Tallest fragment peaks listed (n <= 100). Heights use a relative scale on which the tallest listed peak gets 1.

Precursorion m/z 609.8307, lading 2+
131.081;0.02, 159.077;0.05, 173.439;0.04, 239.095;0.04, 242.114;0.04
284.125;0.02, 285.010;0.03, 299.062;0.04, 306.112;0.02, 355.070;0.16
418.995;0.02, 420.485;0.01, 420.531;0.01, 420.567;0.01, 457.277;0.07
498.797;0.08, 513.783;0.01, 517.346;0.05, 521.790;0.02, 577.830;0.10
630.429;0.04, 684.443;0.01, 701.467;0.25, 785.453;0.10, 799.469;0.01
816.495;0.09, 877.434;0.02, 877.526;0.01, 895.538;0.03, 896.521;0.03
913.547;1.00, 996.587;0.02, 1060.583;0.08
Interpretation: SAM[Oxidation]PDAIIRTK (0.99)
Monoisotopic mass: 1217.6438 Da | Intensity explained: 77% | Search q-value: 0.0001 | Protein: Low-density lipoprotein receptor-related protein 11 (LRP11, Q86VZ4) | Location: 98-108 | Species: Homo sapiens
Assignments:
  517.35 y4
  630.43 y5
  701.47 y6
  816.50 y7
  913.55 y8
  457.28 y8++
  1060.58 y9
  159.08 b2
  306.11 b3
  684.44 y6-NH3
  799.47 y7-NH3
  895.54 y8-H2O
  896.52 y8-NH3
  996.59 y9-CH4SO
  521.79 y9-H2O++
  242.11 b3-CH4SO
  131.08 a2
  577.83 precursor-CH4SO++
  284.13 internal-PDA

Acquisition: Source organism: Homo sapiens. Which protease was used? None; the peptides were measured undigested. Measurements were performed with Orbitrap Fusion as the instrument.